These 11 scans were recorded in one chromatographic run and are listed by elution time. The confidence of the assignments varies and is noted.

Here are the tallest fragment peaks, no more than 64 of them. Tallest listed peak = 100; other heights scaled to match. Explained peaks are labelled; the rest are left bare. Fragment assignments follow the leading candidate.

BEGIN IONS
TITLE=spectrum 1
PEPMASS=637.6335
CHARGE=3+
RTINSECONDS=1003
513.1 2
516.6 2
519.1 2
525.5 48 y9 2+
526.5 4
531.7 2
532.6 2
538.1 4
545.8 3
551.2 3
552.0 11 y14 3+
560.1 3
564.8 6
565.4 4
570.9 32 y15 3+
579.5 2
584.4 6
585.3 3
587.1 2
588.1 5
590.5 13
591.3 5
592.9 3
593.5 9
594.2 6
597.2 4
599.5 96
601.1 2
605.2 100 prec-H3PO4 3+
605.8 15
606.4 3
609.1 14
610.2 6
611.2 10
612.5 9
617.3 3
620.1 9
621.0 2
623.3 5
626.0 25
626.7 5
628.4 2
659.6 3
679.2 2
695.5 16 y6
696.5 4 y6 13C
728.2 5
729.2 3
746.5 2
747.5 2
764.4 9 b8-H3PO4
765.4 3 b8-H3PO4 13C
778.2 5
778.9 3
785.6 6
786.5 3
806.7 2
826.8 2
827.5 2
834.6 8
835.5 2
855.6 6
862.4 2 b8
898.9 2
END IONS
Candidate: SNGPTHTS[+79.9663]PTRPTPQPR
Posterior probability: 85%
Also possible: SNGPTHTSPTRPT[+79.9663]PQPR (5%); SNGPTHT[+79.9663]SPTRPTPQPR (5%)
The site of the modification is ambiguous.
Modifications: phosphorylation on S8
Precursor error: -0.5 ppm
Matched intensity: 38%
Backbone bonds with an ion: 4 of 16
Precursor neutral mass: 1909.879 Da

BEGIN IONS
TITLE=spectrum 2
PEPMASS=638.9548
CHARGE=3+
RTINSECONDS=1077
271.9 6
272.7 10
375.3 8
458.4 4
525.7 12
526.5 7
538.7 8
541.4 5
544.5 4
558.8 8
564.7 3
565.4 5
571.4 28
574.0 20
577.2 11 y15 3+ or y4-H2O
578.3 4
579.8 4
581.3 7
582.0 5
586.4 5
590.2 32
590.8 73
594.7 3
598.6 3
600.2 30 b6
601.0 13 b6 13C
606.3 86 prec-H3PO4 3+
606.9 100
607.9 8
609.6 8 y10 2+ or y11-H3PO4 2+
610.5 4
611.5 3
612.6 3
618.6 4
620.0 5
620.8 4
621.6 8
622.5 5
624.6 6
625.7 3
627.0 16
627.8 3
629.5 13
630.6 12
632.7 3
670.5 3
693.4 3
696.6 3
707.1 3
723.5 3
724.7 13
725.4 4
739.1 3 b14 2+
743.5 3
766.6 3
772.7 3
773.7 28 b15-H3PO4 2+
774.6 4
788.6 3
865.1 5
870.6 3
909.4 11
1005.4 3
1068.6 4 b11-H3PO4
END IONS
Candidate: SVGKVEPSSQS[+79.9663]PGRS[+79.9663]PR
Posterior probability: 50%
Also possible: SVGKVEPS[+79.9663]SQSPGRS[+79.9663]PR (30%); SVGKVEPSS[+79.9663]QSPGRS[+79.9663]PR (5%); S[+79.9663]VGKVEPSSQSPGRS[+79.9663]PR (5%)
The site of the modification is ambiguous.
Precursor neutral mass: 1913.843 Da

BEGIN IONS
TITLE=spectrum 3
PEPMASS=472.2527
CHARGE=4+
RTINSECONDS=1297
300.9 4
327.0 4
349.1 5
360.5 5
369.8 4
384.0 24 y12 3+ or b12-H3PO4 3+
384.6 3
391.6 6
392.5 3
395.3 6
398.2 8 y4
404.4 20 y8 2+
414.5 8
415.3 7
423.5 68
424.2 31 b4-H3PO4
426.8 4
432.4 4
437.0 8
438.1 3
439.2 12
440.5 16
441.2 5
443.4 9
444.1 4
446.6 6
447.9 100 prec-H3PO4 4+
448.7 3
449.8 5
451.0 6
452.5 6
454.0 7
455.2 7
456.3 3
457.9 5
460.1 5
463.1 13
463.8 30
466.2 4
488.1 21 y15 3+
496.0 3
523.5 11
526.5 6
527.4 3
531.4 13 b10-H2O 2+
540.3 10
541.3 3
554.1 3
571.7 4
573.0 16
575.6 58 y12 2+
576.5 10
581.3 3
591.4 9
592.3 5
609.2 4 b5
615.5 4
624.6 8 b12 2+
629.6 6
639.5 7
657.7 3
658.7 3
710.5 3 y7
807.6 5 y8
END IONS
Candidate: RTS[+79.9663]PSKPSSAPALKPGPK
Posterior probability: 80%
Also possible: RT[+79.9663]SPSKPSSAPALKPGPK (10%); RTSPS[+79.9663]KPSSAPALKPGPK (5%)
The site of the modification is ambiguous.
Precursor neutral mass: 1884.982 Da

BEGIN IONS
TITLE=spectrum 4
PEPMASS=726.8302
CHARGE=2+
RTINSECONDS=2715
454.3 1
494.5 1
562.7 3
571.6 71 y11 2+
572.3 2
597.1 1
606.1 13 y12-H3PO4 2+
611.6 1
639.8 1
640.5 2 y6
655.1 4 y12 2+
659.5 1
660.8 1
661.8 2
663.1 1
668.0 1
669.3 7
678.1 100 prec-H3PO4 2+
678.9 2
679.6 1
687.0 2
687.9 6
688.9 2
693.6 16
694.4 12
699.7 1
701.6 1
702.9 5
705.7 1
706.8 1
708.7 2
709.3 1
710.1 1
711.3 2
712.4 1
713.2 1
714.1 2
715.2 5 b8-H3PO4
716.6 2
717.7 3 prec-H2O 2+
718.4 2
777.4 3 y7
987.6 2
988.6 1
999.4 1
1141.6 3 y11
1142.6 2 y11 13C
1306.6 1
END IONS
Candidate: SGS[+79.9663]PGPLHSVSGYK
Posterior probability: 90%
Also possible: S[+79.9663]GSPGPLHSVSGYK (5%)
The site of the modification is ambiguous.
Modifications: phosphorylation on S3
Precursor error: +0.9 ppm
Matched intensity: 68%
Backbone bonds with an ion: 4 of 13
Precursor neutral mass: 1451.646 Da

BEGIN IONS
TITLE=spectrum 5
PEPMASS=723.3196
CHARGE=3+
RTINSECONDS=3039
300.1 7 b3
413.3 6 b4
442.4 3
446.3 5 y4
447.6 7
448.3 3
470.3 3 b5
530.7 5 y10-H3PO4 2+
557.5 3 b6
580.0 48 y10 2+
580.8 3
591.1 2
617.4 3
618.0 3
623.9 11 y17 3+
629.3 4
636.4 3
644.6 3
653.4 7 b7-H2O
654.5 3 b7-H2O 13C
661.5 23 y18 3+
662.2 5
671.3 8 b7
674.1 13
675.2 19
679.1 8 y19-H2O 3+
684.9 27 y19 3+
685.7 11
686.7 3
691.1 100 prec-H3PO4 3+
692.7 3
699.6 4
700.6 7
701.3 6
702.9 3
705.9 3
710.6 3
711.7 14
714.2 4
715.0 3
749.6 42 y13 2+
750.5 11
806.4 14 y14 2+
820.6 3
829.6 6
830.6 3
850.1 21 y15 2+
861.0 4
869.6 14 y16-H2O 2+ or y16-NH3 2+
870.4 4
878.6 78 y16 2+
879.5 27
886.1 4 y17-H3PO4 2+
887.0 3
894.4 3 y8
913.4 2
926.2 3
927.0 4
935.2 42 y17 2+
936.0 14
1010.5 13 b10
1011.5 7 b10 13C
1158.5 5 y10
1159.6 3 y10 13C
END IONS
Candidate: DALLGSNPNKPS[+79.9663]PPSS[+79.9663]PSSR
Posterior probability: 75%
Also possible: DALLGSNPNKPS[+79.9663]PPS[+79.9663]SPSSR (15%)
The site of the modification is ambiguous.
Precursor neutral mass: 2166.937 Da

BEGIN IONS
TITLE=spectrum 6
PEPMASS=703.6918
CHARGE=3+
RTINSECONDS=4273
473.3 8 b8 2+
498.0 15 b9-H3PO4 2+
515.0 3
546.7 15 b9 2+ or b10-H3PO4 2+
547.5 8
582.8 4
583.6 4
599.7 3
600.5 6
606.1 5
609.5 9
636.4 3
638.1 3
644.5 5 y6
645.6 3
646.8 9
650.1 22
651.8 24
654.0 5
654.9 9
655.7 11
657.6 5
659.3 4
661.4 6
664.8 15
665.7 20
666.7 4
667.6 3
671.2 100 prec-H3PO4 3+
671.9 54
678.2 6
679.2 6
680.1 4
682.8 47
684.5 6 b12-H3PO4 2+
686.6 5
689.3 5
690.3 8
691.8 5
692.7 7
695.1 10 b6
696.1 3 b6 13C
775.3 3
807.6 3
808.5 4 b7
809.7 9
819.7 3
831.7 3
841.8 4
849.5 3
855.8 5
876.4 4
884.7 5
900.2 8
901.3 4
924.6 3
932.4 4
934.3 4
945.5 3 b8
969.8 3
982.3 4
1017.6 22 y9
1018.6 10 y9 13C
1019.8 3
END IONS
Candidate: RSS[+79.9663]QGVLHM[+15.9949]PLYTSPIVK
Posterior probability: 55%
Also possible: RS[+79.9663]SQGVLHM[+15.9949]PLYTSPIVK (40%)
The site of the modification is ambiguous.
Precursor neutral mass: 2108.054 Da

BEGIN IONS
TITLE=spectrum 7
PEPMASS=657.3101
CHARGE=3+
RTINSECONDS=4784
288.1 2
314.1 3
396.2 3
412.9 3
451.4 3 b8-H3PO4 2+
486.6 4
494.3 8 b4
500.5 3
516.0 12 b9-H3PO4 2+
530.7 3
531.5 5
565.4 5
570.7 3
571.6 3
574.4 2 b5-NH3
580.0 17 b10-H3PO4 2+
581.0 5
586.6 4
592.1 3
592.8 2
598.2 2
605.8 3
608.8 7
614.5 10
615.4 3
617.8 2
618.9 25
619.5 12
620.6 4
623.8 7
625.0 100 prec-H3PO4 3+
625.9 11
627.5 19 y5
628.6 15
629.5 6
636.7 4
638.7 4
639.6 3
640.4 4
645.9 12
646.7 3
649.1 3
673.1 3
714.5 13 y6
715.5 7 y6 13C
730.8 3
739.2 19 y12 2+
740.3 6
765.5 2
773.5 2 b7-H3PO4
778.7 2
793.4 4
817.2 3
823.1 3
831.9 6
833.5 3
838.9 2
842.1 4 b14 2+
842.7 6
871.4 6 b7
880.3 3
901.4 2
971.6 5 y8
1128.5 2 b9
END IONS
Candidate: LGS[+79.9663]RPS[+79.9663]IQEQSPLELR
Posterior probability: 99%
Also possible: none close
Modifications: phosphorylation on S3 and phosphorylation on S6
Precursor error: +0.7 ppm
Matched intensity: 48%
Backbone bonds with an ion: 7 of 15
Precursor neutral mass: 1968.908 Da

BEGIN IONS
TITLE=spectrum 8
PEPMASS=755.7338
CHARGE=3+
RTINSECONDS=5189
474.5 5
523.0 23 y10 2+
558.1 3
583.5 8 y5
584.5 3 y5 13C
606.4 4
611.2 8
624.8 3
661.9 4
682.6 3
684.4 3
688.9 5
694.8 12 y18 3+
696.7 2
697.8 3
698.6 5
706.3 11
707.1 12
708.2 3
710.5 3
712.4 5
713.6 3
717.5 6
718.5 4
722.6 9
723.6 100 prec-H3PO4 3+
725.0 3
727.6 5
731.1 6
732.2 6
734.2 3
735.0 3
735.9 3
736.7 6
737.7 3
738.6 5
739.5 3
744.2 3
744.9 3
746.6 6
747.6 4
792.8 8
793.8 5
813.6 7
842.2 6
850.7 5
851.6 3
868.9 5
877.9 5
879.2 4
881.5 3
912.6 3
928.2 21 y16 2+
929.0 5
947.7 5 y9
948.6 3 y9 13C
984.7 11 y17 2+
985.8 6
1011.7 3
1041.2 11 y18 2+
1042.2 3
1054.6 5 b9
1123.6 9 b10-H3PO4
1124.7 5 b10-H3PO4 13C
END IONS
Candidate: IAIITQREES[+79.9663]PPPAVPEIPK
Posterior probability: 99%
Also possible: none close
Modifications: phosphorylation on S10
Precursor error: -1.0 ppm
Matched intensity: 48%
Backbone bonds with an ion: 7 of 19
Precursor neutral mass: 2264.180 Da

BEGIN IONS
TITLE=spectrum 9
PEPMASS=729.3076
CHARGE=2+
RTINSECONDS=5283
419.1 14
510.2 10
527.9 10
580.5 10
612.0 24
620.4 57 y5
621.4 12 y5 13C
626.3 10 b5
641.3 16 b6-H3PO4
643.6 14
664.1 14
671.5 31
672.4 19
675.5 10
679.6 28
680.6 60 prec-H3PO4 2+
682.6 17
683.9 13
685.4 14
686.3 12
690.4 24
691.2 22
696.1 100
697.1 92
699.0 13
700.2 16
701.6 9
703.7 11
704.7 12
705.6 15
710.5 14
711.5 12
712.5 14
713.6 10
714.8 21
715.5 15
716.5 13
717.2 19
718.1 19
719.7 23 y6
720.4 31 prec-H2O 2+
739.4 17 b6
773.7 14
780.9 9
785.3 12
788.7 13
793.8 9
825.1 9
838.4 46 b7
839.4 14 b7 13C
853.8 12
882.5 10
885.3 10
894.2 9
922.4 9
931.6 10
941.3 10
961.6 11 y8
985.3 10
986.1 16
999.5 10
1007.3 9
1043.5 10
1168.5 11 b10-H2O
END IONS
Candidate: [-17.0265]-QAS[+79.9663]M[+15.9949]ELVNSFPR
Posterior probability: 90%
Also possible: none close
Modifications: cyclisation to pyroglutamate on the N-terminus, phosphorylation on S3 and oxidation on M4
Precursor error: -3.5 ppm
Matched intensity: 26%
Backbone bonds with an ion: 4 of 11
Precursor neutral mass: 1456.601 Da

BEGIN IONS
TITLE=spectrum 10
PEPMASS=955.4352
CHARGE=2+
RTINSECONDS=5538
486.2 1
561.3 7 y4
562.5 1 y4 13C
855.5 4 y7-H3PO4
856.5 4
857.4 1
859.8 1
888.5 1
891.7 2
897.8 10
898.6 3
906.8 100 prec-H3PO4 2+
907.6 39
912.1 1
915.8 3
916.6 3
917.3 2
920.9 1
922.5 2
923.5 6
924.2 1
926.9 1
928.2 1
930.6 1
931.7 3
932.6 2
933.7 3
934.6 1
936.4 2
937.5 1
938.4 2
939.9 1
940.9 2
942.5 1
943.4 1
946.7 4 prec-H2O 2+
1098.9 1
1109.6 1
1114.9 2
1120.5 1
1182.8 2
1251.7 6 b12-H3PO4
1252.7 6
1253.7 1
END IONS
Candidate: [-17.0265]-QSFASLALRPQS[+79.9663]PC[+57.0215]ER
Posterior probability: 85%
Also possible: anything else (15%)
Modifications: cyclisation to pyroglutamate on the N-terminus, phosphorylation on S12 and carbamidomethylation on C14
Precursor error: +0.3 ppm
Matched intensity: 51%
Backbone bonds with an ion: 1 of 15
Precursor neutral mass: 1908.856 Da

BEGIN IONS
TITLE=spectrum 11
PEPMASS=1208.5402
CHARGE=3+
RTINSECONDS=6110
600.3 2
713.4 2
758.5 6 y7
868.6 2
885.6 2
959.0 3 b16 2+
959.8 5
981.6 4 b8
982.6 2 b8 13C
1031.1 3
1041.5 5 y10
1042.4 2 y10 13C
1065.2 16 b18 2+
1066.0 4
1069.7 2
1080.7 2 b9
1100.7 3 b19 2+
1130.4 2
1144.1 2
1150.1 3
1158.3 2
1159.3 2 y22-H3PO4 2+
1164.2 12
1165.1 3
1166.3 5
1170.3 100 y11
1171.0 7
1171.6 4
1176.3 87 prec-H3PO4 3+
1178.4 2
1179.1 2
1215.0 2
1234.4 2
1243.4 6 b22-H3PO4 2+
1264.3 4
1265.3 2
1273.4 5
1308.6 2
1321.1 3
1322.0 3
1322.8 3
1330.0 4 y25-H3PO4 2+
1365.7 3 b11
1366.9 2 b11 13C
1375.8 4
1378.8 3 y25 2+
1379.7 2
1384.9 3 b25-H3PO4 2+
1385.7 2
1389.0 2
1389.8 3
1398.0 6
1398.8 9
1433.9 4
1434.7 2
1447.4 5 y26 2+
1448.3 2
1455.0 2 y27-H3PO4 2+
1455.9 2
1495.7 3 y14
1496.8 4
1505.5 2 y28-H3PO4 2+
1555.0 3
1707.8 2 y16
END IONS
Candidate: [+42.0106]-MEDVTLHIVERPYSGFPDASS[+79.9663]EGPEPTQGEAR
Posterior probability: 70%
Also possible: [+42.0106]-MEDVTLHIVERPYSGFPDAS[+79.9663]SEGPEPTQGEAR (25%)
The site of the modification is ambiguous.
Precursor neutral mass: 3622.599 Da

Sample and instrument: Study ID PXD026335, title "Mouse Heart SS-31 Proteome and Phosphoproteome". Sample organism: Mus musculus. The sample: material: heart; extract: phosphopeptide enrichment (Fe-IMAC); method: LTQ Orbitrap Velos, CID ion trap MS/MS. Protease: trypsin. Acquired with CID fragmentation. Fragment m/z values are accurate only to about 0.5.